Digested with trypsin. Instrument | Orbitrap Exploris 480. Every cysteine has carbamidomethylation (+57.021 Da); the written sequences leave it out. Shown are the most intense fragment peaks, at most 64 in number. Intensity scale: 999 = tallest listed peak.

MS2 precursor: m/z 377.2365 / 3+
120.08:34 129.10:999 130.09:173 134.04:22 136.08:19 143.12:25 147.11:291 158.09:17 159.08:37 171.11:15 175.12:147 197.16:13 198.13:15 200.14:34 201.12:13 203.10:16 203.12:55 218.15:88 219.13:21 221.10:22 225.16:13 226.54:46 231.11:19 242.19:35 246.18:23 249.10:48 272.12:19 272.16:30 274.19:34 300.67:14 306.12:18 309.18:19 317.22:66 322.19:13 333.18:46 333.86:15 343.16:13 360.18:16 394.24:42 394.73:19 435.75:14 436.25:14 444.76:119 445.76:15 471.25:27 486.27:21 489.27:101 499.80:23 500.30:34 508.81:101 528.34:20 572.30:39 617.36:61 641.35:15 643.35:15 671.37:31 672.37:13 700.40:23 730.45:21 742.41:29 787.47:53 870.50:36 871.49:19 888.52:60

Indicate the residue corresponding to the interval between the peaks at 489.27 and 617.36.
Between the peaks lies a gap of 128.09, matching lysine (K), for which the residue mass is 128.09.

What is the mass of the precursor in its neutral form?
In daltons, 1128.688, from (m/z − 1.00728) × 3.

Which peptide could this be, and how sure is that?
IKTGLKGDVAK [firm, 99%]

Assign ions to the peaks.
147.11 y1, 218.15 y2, 317.22 y3, 489.27 y5, 617.36 y6, 309.18 y6++, 730.45 y7, 787.47 y8, 394.24 y8++, 888.52 y9, 444.76 y9++, 508.81 y10++, 242.19 b2, 129.10 y1-H2O, 130.09 y1-NH3, 200.14 y2-H2O, 201.12 y2-NH3, 471.25 y5-H2O, 300.67 y6-NH3++, 870.50 y9-H2O, 871.49 y9-NH3, 435.75 y9-H2O++, 436.25 y9-NH3++, 499.80 y10-H2O++, 500.30 y10-NH3++, 225.16 b2-NH3, 143.12 int. GL-CO, 159.08 int. TG, 171.11 int. GL, 272.12 int. GDV, 272.16 int. TGL